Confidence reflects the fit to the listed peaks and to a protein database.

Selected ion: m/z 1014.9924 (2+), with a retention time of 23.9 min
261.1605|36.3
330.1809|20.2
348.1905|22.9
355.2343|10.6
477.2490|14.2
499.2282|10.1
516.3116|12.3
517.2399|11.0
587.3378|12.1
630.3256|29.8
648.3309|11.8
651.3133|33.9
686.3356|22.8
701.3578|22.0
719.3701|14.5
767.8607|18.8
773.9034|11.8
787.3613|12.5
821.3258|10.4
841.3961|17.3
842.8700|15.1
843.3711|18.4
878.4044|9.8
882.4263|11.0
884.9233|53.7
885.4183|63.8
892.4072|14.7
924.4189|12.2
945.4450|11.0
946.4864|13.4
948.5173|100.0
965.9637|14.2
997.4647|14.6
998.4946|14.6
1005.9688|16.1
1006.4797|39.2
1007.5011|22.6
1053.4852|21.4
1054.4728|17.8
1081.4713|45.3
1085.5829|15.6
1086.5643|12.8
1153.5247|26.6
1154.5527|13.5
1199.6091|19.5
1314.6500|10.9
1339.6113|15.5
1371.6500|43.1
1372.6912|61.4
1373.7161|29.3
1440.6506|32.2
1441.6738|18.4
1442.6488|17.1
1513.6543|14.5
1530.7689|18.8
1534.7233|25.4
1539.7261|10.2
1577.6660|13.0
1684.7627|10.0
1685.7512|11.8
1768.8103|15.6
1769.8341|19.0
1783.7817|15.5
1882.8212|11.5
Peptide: FISFYGDNHPTYAGNVVK (almost certain)
Mods: none
Error: -1.9 ppm
Backbone bonds with an ion: 12 of 17
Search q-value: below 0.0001
Order taken from the database: F1-I2, P10-Y12, G14-N15, V17-K18
Peak identities:
261.1605 → b2
330.1809 → b3-H2O
348.1905 → b3
477.2490 → b4-H2O
499.2282 → internal HPTY
516.3116 → y5
686.3356 → y13++
767.8607 → y14++
841.3961 → y15++
842.8700 → b15++
843.3711 → b15++ isotope
884.9233 → y16++
885.4183 → y16++ isotope
892.4072 → b16++
948.5173 → y9
1006.4797 → prec-NH3++
1081.4713 → b9
1085.5829 → y10
1199.6091 → y11
1314.6500 → y12
1371.6500 → y13
1442.6488 → b12
1513.6543 → b13
1534.7233 → y14
1684.7627 → b15
1768.8103 → y16
1783.7817 → b16
Probable co-eluting peptide: SC(cam)ENVTWTQC(cam)LPYTDR, 2+, precursor 1015.44. Ions: y7 924.4189, y9 1153.5247, y10 1339.6113, y11 1440.6506, y12 1539.7261

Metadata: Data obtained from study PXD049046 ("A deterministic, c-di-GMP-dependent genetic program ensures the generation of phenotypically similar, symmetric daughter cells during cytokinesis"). Species: Myxococcus xanthus. Conditions of this sample: material: cells; treatment: biotin 100 µM and cephalexin 35 µg/ml; time: 4 h; medium: 1% CTT liquid medium; extract: streptavidin enrichment of biotinylated proteins, on-bead tryptic digest. Digestion enzyme: trypsin. The fragmentation method was HCD, and the measurements were made on Orbitrap Exploris 480.